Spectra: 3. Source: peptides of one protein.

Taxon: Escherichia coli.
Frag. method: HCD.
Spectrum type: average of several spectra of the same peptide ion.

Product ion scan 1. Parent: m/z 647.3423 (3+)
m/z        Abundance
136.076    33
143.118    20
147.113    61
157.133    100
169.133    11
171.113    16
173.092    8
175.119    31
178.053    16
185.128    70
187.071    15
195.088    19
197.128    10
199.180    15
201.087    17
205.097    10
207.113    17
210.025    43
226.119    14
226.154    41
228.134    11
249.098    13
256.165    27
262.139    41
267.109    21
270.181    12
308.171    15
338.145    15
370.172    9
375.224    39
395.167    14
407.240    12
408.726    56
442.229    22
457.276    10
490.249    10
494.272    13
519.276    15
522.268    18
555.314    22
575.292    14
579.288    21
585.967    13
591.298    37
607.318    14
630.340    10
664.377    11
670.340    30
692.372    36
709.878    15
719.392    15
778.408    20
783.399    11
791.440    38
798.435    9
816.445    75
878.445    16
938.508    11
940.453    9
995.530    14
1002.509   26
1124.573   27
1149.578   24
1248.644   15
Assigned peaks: y1+ = 147.113; y2+ = 262.139; y3+ = 375.224; y4+ = 490.249; y5+ = 591.298; y6+ = 719.392; y7+ = 816.445; y7++ = 408.726; y9+ = 1002.509; y10+ = 1149.578; y10++ = 575.292; y11+ = 1248.644; y13++ = 709.878; y14++ = 778.408; y16++ = 878.445; y16+++ = 585.967; b2+ = 185.128; b3+ = 256.165; b5+ = 522.268; b6+ = 579.288; b7+ = 692.372; b8+ = 791.440; b9+ = 938.508; b10+ = 995.530; b11+ = 1124.573; b15++ = 783.399; y7-H2O+ = 798.435; a2+ = 157.133; a5+ = 494.272; a7+ = 664.377; internal GI-CO = 143.118; internal GI = 171.113; internal AE-CO = 173.092; internal GE = 187.071; internal HG = 195.088; internal AE = 201.087; internal FG = 205.097; internal PK = 226.154; internal EH-H2O = 249.098; internal EH = 267.109; internal GIV = 270.181; internal HGI = 308.171; internal AEH = 338.145; internal AEHG = 395.167; internal HGIV = 407.240; internal PKTD = 442.229; internal PKTDI = 555.314; internal PKTDID = 670.340
Top candidate: ALAEHGIVFGEPKTDIDK (prob. 0.99)

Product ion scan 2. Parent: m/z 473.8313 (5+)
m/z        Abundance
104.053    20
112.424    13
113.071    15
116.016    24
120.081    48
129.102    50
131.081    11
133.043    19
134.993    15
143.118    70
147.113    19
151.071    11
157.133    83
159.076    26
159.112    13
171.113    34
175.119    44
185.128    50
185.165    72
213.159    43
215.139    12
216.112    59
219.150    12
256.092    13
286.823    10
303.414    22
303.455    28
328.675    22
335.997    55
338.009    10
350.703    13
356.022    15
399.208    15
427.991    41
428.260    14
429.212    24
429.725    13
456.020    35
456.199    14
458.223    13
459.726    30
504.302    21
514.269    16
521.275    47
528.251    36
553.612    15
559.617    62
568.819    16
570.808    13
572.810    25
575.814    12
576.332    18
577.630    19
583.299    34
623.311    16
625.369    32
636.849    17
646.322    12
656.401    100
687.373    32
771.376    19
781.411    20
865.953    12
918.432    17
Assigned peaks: y1+ = 175.119; y3+ = 399.208; y4+ = 528.251; y5++ = 328.675; y6+ = 771.376; y7+ = 918.432; y7++ = 459.726; y9++ = 572.810; y10++ = 636.849; y11++ = 687.373; y13++ = 781.411; y13+++ = 521.275; y14+++ = 559.617; y15+++ = 583.299; b2+ = 185.128; b5+ = 458.223; a2+ = 157.133; imm. M = 104.053; imm. F = 120.081; imm. C(cam) = 133.043
Top candidate: AIASDC(cam)ADGMTKLIFDKESHR (prob. 0.99)

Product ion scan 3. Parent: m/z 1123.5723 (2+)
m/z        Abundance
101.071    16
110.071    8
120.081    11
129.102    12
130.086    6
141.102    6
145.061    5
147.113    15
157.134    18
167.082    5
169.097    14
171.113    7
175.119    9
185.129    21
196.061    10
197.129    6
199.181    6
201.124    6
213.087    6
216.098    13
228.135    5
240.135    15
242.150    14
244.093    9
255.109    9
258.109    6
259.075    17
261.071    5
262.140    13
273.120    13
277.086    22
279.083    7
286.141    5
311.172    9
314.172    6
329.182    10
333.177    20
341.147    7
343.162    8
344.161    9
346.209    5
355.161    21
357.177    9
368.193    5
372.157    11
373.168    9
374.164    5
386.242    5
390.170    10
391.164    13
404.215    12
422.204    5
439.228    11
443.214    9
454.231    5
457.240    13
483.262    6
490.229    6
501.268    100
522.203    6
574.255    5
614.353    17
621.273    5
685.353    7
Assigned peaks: y1+ = 147.113; y2+ = 262.140; y3+ = 333.177; y4+ = 404.215; y5+ = 501.268; y6+ = 614.353; b2+ = 185.129; b3+ = 242.150; b4+ = 329.182; b5+ = 457.240; b7+ = 685.353; y1-H2O+ = 129.102; y1-NH3+ = 130.086; y5-H2O+ = 483.262; b4-H2O+ = 311.172; b5-H2O+ = 439.228; a2+ = 157.134; internal PA-CO = 141.102; internal GS = 145.061; internal PA = 169.097; internal LG = 171.113; internal SQ = 216.098; internal QV = 228.135; internal PAA = 240.135; internal DQ = 244.093; internal GSQ-H2O = 255.109; internal AAD = 258.109; internal GSQ = 273.120; internal DVV = 314.172; internal DQV = 343.162; internal PAAD = 355.161; internal QID = 357.177; internal FDQ = 391.164; internal DVVE = 443.214; internal FDQV = 490.229; internal MFDQ = 522.203; imm. Q = 101.071; imm. F = 120.081
Top candidate: ALGSQIDVVEMFDQVIPAADK (prob. 0.99)

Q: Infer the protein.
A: Dihydrolipoyl dehydrogenase (lpdA, P0A9P0).

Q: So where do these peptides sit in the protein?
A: ALAEHGIVFGEPKTDIDK (68-85), ALGSQIDVVEMFDQVIPAADK (196-216), AIASDCADGMTKLIFDKESHR (387-407).

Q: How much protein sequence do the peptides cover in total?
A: Coverage: 60 of 474 residues, 13%.